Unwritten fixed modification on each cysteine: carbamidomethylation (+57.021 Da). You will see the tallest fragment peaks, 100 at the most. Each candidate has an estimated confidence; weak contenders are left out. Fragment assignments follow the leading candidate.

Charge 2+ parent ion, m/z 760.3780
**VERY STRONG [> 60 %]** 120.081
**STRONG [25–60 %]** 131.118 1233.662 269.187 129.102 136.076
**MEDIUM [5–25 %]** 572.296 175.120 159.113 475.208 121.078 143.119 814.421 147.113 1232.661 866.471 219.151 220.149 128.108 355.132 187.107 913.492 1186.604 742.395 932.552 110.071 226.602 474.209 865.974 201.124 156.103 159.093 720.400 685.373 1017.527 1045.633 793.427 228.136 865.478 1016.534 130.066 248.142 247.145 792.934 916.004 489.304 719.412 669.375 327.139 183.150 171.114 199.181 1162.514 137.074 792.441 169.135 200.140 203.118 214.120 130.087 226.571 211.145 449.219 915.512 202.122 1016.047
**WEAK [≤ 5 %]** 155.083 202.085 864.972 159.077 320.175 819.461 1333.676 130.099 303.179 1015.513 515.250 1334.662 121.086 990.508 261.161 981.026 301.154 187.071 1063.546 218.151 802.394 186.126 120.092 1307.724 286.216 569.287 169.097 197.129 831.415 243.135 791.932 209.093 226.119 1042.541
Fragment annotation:
120.081 imm(F)
572.296 y4
175.120 y1
159.113 a2
814.421 y6
187.107 b2
913.492 y7
1186.604 y10
159.093 imm(W)
685.373 y5
1333.676 y11
121.086 imm(F) isotope
169.097 b2-H2O
1042.541 y8
Potential peptides:
  SVFGSEVELPWNR (99%)
PTMs: none
Calculated mass: 1518.7467 Da
Mass error: -3.4 ppm
Share of listed intensity explained: 24%
Backbone bonds with an ion: 8 of 12
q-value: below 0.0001
Precursor neutral mass: 1518.741 Da
Order taken from the database: S1-V2, G4-S5, P10-N12

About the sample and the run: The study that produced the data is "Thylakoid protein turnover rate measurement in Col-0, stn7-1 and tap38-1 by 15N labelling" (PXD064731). Organism(s): Arabidopsis thaliana. Recorded for this sample: strain: Col-0; genotype: wild type; treatment: 15N metabolic labelling. Digestion: trypsin. MS2 spectra: HCD, acquired on Orbitrap Exploris 240.